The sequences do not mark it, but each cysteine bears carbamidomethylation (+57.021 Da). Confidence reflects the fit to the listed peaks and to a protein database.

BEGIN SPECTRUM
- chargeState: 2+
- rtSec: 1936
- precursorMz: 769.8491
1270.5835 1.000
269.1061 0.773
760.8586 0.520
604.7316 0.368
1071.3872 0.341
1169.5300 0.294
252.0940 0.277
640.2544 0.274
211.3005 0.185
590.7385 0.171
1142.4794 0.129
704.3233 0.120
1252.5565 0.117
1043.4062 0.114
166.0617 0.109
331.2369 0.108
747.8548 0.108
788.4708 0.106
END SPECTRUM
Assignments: 1270.5835: y10 | 269.1061: b2 | 604.7316: b9 2+ | 1071.3872: b8 | 1169.5300: y9 | 640.2544: b10 2+ | 704.3233: y11 2+ | 1252.5565: y10-H2O | 1043.4062: a8 | 331.2369: y3
Peptide: MHTCLDQYHALK with a sodium ion in place of a proton (+21.982 Da) (unlocalised), 0.90

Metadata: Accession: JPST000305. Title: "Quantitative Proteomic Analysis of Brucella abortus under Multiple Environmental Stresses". Source species: Brucella abortus. Sample conditions: strain: 104-M; material: cells. Proteins were subjected to digestion with trypsin. Instrument = Q Exactive.